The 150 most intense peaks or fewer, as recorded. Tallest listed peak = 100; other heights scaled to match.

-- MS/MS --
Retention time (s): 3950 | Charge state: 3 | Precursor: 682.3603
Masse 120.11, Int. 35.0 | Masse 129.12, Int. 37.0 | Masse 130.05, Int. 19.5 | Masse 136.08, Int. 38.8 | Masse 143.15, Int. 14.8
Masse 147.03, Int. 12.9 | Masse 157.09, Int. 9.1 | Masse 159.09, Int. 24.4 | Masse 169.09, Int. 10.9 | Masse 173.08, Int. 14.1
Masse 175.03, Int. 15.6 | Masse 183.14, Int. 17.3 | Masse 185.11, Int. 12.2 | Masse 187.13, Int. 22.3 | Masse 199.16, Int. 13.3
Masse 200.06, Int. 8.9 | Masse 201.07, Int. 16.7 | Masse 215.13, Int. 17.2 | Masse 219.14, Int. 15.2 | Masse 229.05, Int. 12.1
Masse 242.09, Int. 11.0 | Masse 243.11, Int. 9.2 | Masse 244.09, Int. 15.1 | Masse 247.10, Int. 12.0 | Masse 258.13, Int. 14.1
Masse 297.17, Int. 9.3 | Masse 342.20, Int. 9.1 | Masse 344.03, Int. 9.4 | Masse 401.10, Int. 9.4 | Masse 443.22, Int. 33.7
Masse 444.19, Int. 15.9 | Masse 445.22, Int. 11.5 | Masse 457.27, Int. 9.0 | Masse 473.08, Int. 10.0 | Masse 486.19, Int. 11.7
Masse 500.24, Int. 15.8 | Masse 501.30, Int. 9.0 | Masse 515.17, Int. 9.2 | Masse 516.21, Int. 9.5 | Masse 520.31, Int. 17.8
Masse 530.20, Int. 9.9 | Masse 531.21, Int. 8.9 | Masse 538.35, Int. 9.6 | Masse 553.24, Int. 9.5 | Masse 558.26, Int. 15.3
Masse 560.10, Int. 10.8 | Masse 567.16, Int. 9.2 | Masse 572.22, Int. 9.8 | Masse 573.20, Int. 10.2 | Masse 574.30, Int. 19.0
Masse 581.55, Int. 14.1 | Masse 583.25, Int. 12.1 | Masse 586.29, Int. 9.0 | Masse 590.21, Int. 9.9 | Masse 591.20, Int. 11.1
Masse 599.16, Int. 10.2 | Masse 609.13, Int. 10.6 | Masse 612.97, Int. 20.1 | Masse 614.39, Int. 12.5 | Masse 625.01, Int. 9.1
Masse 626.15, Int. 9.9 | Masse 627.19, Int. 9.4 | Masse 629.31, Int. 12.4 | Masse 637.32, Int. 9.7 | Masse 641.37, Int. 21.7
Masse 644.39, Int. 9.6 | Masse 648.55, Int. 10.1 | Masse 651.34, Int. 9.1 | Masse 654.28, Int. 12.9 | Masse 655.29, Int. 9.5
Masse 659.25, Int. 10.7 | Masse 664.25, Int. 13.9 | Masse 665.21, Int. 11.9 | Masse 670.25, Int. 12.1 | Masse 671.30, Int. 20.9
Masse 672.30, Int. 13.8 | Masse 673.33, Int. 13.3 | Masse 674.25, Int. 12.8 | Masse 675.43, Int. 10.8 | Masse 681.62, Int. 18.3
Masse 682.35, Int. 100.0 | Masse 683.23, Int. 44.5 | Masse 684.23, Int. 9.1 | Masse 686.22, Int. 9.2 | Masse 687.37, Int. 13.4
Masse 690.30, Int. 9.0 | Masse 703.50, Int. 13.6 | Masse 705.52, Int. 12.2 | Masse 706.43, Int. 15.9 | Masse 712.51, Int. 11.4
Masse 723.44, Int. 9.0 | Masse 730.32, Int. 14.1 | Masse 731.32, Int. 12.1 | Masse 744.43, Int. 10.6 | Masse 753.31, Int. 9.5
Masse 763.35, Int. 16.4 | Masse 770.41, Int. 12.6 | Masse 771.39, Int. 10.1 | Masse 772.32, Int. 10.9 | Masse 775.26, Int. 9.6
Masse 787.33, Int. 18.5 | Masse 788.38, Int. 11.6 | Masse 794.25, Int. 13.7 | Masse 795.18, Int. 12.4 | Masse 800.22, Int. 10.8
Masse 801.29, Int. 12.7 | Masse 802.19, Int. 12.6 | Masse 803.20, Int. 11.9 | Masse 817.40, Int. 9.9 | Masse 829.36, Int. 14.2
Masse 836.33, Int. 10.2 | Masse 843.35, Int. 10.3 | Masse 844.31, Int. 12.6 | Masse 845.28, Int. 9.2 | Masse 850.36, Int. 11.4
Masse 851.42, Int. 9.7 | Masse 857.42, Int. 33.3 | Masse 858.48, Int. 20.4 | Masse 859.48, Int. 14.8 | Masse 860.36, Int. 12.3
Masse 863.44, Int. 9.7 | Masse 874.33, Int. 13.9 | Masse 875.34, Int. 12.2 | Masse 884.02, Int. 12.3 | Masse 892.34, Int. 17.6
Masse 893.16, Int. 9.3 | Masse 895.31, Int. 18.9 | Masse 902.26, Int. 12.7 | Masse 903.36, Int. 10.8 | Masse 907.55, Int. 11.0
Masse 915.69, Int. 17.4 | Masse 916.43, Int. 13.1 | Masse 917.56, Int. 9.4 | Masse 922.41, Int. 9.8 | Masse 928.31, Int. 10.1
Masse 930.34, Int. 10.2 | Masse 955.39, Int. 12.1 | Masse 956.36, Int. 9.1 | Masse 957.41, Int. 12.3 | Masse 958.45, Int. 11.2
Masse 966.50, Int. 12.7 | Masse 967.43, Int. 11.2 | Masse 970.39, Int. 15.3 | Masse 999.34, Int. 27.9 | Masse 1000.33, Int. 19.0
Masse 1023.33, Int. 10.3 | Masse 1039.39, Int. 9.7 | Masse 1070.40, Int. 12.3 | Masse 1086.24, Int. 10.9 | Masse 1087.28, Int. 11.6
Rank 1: LTNNDIEQM(ox)ISVLDPAKK [99%]
Modifications: oxidation on M9; Bonds covered: 8 of 17; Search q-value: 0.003; Source protein: EF-hand domain-containing protein (A0A913YXA9); Position in protein: 120-137; Neutral mass: 2044.059 Da
Annotation:
y1: 147.03
y5: 558.26
y7: 770.41
y8: 857.42
y16++: 916.43
y17++: 966.50
b2: 215.13
b8: 928.31
b9++: 538.35
a2: 187.13
a7: 772.32
y4 or b4: 443.22
b6 or y6: 671.30
b13++ or y13++: 744.43
y8 isotope: 858.48

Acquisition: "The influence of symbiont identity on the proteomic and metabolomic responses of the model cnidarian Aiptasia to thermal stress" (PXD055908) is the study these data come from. This sample is of Exaiptasia diaphana origin. The sample: material: host tissue fraction (symbionts removed). Digestion of the proteins employed trypsin. Acquisition details: instrument Orbitrap Fusion Lumos, fragmentation HCD. MS2 resolution: low (0.5 m/z tolerance).